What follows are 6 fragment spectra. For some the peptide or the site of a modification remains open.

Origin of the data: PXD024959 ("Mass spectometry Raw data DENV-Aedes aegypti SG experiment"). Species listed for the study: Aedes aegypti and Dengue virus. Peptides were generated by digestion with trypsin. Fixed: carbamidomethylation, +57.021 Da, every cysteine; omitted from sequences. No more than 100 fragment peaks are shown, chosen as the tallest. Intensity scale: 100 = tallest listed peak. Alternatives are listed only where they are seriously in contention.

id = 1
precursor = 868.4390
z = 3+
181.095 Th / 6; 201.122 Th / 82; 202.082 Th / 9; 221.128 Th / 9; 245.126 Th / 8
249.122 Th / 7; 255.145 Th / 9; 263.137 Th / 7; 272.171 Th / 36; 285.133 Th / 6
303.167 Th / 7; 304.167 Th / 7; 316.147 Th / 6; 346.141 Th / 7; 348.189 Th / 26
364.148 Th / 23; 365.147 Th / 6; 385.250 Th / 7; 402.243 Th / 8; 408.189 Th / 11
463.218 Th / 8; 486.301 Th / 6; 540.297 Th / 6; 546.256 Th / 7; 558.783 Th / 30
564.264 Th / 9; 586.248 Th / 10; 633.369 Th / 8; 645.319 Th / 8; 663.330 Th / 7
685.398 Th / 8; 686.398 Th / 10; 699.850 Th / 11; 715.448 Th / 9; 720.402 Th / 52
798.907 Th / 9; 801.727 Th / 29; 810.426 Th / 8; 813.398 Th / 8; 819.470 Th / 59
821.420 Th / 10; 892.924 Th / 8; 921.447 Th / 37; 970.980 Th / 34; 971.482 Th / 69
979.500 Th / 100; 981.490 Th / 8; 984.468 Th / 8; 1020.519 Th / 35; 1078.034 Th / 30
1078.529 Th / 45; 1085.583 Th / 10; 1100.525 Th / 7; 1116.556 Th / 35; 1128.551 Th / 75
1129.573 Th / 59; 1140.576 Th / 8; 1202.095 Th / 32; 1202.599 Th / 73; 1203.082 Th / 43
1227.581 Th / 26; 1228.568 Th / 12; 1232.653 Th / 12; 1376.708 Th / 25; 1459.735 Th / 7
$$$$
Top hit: SLFTDVVAEKDLFHCVSFTLPR with a sodium ion in place of a proton (+21.982 Da) (unlocalised) 0.90
What each peak is: 201.122 [b_2]; 221.128 [FT-CO internal]; 249.122 [FT internal]; 255.145 [y_2-NH3]; 272.171 [y_2]; 285.133 [FH internal]; 316.147 [TDV internal]; 346.141 [FTD-H2O internal]; 348.189 [b_3]; 364.148 [FTD internal]; 385.250 [y_3]; 463.218 [FTDV internal]; 486.301 [y_4]; 546.256 [b_5-H2O]; 558.783 [y_9²⁺]; 564.264 [b_5]; 633.369 [y_5]; 645.319 [b_6-H2O]; 663.330 [b_6]; 720.402 [y_6]; 801.727 [y_20³⁺]; 810.426 [y_13²⁺]; 819.470 [y_7]; 892.924 [b_15²⁺]; 921.447 [y_15²⁺]; 970.980 [y_16²⁺]; 971.482 [y_16²⁺ M+1]; 979.500 [y_8]; 984.468 [b_9]; 1020.519 [y_17²⁺]; 1078.034 [y_18²⁺]; 1078.529 [y_18²⁺ M+1]; 1116.556 [y_9]; 1128.551 [y_19²⁺]; 1202.095 [y_20²⁺]; 1202.599 [y_20²⁺ M+1]; 1227.581 [b_11]; 1376.708 [y_11]

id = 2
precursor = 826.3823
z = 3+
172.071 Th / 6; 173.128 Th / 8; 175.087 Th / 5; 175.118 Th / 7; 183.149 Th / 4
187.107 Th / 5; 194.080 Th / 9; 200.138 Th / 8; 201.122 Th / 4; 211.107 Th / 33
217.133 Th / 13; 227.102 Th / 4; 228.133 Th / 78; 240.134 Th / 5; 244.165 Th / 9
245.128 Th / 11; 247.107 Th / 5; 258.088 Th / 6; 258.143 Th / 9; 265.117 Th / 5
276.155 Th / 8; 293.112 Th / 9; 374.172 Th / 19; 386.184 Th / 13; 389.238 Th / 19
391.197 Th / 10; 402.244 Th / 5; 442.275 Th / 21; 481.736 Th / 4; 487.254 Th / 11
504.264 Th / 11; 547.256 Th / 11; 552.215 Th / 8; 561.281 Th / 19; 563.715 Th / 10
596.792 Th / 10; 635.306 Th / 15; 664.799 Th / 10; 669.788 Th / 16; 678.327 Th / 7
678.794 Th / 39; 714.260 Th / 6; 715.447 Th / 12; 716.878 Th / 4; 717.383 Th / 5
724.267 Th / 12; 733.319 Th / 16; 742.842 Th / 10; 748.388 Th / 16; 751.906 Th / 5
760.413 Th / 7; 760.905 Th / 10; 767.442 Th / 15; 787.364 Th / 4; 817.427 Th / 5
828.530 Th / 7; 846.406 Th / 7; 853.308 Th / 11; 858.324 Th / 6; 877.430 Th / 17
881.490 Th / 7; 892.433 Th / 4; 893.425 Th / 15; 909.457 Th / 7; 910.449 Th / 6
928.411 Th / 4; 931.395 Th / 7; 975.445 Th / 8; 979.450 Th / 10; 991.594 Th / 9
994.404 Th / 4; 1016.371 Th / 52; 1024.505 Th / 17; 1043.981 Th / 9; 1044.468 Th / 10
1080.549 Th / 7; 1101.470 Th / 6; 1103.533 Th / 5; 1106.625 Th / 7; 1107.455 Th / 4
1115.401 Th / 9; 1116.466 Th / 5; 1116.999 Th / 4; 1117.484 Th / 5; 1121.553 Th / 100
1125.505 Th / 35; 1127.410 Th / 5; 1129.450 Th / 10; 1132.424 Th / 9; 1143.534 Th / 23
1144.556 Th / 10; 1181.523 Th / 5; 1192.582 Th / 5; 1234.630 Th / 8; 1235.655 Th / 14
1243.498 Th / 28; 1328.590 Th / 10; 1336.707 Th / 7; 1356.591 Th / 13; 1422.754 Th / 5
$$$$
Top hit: VQYEGDGSPCKIPFEIMDLEK + a sodium ion in place of a proton (+21.982 Da) (site open) 0.90
What each peak is: 200.138 [a_2]; 211.107 [b_2-NH3]; 217.133 [PF-CO internal]; 228.133 [b_2]; 245.128 [PF internal]; 258.088 [PC internal]; 258.143 [y_2-H2O]; 265.117 [YE-CO internal]; 276.155 [y_2]; 293.112 [YE internal]; 374.172 [b_3-NH3]; 386.184 [PCK internal]; 389.238 [y_3]; 391.197 [b_3]; 487.254 [IPFE internal]; 504.264 [y_4]; 561.281 [y_9²⁺]; 635.306 [y_5]; 669.788 [b_12-H2O²⁺]; 678.794 [b_12²⁺]; 733.319 [PFEIMD internal]; 748.388 [y_6]; 858.324 [b_8]; 877.430 [y_7]; 979.450 [y_17²⁺]; 1024.505 [y_8]; 1043.981 [y_18²⁺]; 1103.533 [y_9-H2O]; 1115.401 [b_10]; 1116.999 [y_19-NH3²⁺]; 1121.553 [y_9]; 1125.505 [y_19²⁺]; 1234.630 [y_10]; 1243.498 [b_11]; 1328.590 [a_12]; 1356.591 [b_12]

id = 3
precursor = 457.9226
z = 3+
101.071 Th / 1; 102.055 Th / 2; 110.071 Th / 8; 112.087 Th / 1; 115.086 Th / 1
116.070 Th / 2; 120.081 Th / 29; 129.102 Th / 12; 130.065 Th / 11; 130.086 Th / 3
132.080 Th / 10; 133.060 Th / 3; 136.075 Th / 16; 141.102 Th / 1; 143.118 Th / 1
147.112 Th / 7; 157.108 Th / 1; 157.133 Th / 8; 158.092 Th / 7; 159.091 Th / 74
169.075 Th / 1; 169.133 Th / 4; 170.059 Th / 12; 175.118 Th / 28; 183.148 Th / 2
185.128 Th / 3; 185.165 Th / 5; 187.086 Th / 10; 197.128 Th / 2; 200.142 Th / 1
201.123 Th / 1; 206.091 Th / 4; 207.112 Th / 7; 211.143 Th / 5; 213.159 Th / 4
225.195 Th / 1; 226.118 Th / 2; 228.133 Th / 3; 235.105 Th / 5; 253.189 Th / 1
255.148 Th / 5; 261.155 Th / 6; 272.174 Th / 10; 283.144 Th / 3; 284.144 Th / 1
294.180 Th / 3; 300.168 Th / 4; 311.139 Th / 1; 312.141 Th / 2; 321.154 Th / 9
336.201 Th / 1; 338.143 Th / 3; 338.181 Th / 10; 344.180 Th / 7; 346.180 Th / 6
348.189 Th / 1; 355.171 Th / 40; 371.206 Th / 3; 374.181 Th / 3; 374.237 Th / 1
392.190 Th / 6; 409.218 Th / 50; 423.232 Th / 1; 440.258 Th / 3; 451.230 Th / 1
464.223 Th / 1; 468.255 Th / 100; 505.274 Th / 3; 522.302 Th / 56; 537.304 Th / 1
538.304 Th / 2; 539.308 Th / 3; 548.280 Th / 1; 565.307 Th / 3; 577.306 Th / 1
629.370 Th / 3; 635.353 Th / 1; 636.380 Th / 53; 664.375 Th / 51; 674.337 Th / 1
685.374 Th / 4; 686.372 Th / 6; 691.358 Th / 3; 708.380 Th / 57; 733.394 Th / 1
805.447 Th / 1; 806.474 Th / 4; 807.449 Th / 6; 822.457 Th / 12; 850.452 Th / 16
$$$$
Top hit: [Delta:H(2)C(2)]-RGDLPVWLAYR 0.80; anything else 0.20
What each peak is: 112.087 [immonium R-NH3]; 136.075 [immonium Y]; 157.108 [y_1-H2O]; 157.133 [LA-CO internal]; 158.092 [y_1-NH3]; 159.091 [immonium W]; 169.133 [PV-CO internal]; 175.118 [y_1]; 183.148 [LP-CO internal]; 185.128 [LA internal]; 197.128 [PV internal]; 207.112 [AY-CO internal]; 211.143 [LP internal]; 226.118 [b_4-NH3²⁺]; 235.105 [AY internal]; 272.174 [WL-CO internal]; 300.168 [WL internal]; 321.154 [y_2-NH3]; 338.143 [b_3-NH3]; 338.181 [y_2]; 346.180 [y_5-NH3²⁺]; 348.189 [LAY internal]; 355.171 [b_3]; 371.206 [WLA internal]; 392.190 [y_3-NH3]; 409.218 [y_3]; 440.258 [a_4]; 451.230 [b_4-NH3]; 468.255 [b_4]; 505.274 [y_4-NH3]; 522.302 [y_4]; 548.280 [b_5-NH3]; 565.307 [b_5]; 636.380 [a_6]; 664.375 [b_6]; 686.372 [p²⁺]; 691.358 [y_5-NH3]; 708.380 [y_5]; 807.449 [y_6]; 822.457 [a_7]; 850.452 [b_7]

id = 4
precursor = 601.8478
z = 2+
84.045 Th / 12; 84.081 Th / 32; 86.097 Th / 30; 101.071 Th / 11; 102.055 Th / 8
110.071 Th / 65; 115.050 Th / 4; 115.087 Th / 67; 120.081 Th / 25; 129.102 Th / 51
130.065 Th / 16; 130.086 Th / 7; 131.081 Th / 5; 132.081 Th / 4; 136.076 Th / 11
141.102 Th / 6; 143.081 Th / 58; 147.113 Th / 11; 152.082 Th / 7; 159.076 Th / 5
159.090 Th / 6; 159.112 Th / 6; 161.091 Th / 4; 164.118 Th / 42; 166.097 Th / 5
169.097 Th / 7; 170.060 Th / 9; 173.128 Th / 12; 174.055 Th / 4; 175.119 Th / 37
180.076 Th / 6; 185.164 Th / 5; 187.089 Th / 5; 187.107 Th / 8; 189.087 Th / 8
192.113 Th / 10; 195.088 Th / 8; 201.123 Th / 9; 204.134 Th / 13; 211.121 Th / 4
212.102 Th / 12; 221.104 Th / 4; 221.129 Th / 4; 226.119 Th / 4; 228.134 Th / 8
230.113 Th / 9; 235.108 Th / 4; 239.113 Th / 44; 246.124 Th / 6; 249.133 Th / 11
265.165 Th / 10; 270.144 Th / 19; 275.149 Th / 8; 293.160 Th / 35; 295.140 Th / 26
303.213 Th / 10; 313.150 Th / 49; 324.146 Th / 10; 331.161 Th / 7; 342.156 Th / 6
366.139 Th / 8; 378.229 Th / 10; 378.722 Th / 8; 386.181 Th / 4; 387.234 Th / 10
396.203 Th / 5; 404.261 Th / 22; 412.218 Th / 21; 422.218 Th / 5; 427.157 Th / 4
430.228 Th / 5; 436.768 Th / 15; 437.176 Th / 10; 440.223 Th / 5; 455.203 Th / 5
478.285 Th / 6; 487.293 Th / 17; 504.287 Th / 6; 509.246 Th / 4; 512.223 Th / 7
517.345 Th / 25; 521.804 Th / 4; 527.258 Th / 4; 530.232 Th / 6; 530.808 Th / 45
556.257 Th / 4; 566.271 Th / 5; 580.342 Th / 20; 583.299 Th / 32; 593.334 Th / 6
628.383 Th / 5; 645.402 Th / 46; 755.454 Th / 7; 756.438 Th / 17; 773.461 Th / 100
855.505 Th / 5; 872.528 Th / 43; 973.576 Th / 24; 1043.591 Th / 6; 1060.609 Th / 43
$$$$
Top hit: [Carbamyl]-VSTVQQLTKR 0.90
Modifications: carbamylation on the N-terminus
Mass error: +2.6 ppm
Bond coverage: 9 of 9
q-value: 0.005
What each peak is: 84.045 [immonium Q-NH3]; 84.081 [immonium K-NH3]; 86.097 [immonium L/I]; 101.071 [immonium Q]; 115.087 [a_1]; 143.081 [b_1]; 161.091 [ST-CO internal]; 173.128 [TV-CO internal]; 175.119 [y_1]; 189.087 [ST internal]; 201.123 [TV internal]; 212.102 [b_2-H2O]; 228.134 [VQ internal]; 230.113 [b_2]; 303.213 [y_2]; 313.150 [b_3-H2O]; 331.161 [b_3]; 378.229 [y_6-H2O²⁺]; 378.722 [y_6-NH3²⁺]; 387.234 [y_6²⁺]; 404.261 [y_3]; 412.218 [b_4-H2O]; 430.228 [b_4]; 436.768 [y_7²⁺]; 478.285 [y_8-H2O²⁺]; 487.293 [y_8²⁺]; 517.345 [y_4]; 521.804 [y_9-H2O²⁺]; 530.808 [y_9²⁺]; 593.334 [p-NH3²⁺]; 645.402 [y_5]; 755.454 [y_6-H2O]; 756.438 [y_6-NH3]; 773.461 [y_6]; 855.505 [y_7-NH3]; 872.528 [y_7]; 973.576 [y_8]; 1043.591 [y_9-NH3]; 1060.609 [y_9]

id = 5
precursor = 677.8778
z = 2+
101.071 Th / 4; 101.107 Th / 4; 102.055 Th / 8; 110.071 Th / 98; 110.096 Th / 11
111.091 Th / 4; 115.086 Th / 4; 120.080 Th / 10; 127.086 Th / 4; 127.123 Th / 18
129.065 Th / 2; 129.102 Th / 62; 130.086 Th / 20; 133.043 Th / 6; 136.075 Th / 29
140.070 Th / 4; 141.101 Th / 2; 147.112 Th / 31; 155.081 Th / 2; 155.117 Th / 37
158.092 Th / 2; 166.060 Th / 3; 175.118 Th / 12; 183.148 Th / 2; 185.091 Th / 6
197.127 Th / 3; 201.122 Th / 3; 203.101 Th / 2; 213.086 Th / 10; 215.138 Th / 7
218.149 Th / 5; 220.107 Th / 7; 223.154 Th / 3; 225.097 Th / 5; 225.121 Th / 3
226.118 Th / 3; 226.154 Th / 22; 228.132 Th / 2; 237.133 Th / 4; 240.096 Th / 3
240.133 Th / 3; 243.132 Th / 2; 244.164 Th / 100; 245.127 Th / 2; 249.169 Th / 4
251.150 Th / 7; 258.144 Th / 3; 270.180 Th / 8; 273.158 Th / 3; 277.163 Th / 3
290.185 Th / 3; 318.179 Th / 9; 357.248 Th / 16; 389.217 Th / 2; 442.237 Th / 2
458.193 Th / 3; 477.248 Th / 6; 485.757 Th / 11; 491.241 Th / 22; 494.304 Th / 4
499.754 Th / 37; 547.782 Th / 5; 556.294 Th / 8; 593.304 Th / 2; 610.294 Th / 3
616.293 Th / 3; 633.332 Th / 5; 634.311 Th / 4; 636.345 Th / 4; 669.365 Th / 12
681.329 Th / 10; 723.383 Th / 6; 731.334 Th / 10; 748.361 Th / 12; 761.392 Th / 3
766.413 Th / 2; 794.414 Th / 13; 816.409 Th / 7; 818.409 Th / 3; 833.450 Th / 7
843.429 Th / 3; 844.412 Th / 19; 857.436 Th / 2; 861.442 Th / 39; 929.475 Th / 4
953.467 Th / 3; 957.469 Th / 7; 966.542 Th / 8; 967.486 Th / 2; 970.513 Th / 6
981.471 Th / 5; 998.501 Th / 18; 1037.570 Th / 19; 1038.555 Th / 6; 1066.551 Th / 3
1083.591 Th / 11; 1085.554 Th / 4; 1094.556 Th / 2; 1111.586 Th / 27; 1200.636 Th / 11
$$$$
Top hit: [Delta:H(2)C(2)]-KYASSANLHLPK 0.85; anything else 0.15
Modifications: an acetaldehyde adduct on the N-terminus
Mass error: +0.4 ppm
Bond coverage: 9 of 11
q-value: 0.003
What each peak is: 101.107 [immonium K]; 110.071 [immonium H]; 127.123 [a_1]; 129.102 [y_1-H2O]; 130.086 [y_1-NH3]; 136.075 [immonium Y]; 147.112 [y_1]; 155.117 [b_1]; 223.154 [LH-CO internal]; 226.154 [y_2-H2O]; 228.132 [NL internal]; 244.164 [y_2]; 251.150 [LH internal]; 290.185 [a_2]; 318.179 [b_2]; 357.248 [y_3]; 389.217 [b_3]; 491.241 [b_9-NH3²⁺]; 494.304 [y_4]; 499.754 [b_9²⁺]; 547.782 [b_10-NH3²⁺]; 556.294 [b_10²⁺]; 634.311 [b_6]; 669.365 [p-NH3²⁺]; 731.334 [b_7-NH3]; 748.361 [b_7]; 833.450 [a_8]; 843.429 [b_8-H2O]; 844.412 [b_8-NH3]; 861.442 [b_8]; 970.513 [a_9]; 981.471 [b_9-NH3]; 998.501 [b_9]; 1037.570 [y_10]; 1083.591 [a_10]; 1094.556 [b_10-NH3]; 1111.586 [b_10]; 1200.636 [y_11]

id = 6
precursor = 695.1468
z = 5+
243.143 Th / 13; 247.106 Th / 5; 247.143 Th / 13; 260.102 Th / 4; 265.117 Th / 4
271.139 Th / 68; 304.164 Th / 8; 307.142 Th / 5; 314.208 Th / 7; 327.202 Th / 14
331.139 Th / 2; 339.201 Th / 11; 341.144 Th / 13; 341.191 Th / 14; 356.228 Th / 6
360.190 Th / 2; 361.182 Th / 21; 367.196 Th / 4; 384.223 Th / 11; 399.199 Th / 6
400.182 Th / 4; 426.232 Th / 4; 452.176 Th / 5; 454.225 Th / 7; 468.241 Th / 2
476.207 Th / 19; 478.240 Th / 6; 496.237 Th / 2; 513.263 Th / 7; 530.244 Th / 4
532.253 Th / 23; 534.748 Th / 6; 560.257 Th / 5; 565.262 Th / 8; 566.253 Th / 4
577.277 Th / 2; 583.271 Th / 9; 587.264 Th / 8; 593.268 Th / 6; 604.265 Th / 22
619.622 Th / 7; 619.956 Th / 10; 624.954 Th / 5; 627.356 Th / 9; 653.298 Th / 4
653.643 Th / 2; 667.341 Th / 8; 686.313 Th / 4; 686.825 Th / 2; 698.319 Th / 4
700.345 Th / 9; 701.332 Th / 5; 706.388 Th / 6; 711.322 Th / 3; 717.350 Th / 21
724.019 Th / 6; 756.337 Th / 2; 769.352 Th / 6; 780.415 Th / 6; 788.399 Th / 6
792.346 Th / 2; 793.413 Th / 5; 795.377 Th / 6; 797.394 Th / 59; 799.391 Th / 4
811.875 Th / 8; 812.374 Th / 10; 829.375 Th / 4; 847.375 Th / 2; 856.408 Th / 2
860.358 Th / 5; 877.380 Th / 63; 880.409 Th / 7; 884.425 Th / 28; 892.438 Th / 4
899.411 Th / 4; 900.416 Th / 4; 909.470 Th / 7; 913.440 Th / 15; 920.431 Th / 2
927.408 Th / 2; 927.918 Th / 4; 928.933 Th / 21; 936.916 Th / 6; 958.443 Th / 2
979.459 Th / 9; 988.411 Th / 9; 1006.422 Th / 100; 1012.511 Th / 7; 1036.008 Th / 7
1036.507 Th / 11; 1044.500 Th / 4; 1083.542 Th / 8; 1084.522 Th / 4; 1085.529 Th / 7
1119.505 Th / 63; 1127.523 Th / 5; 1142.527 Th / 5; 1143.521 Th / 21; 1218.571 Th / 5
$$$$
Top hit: IVQPEN[Deamidated]LEYTIVITPHSGEEHAVGNDTGKHGK with an M+1 precursor 0.65; IVQ[Deamidated]PENLEYTIVITPHSGEEHAVGNDTGKHGK with an M+1 precursor 0.15; IVQPENLEYTIVITPHSGEEHAVGNDTGKHGK with an M+2 precursor 0.10
The extra dalton could be deamidation or an isotope peak.
What each peak is (first sequence): 341.191 [y_3]; 587.264 [y_17³⁺]; 619.622 [y_18³⁺]; 619.956 [y_18³⁺ M+1]; 627.356 [y_6]; 653.298 [y_19³⁺]; 724.019 [y_21³⁺]; 811.875 [y_16²⁺]; 812.374 [y_16²⁺ M+1]; 856.408 [y_8]; 880.409 [y_17²⁺]; 913.440 [y_9]; 920.431 [y_18-NH3²⁺]; 928.933 [y_18²⁺]; 979.459 [y_19²⁺]; 1012.511 [y_10]; 1036.008 [y_20²⁺]; 1036.507 [y_20²⁺ M+1]; 1083.542 [y_11]; 1085.529 [y_21²⁺]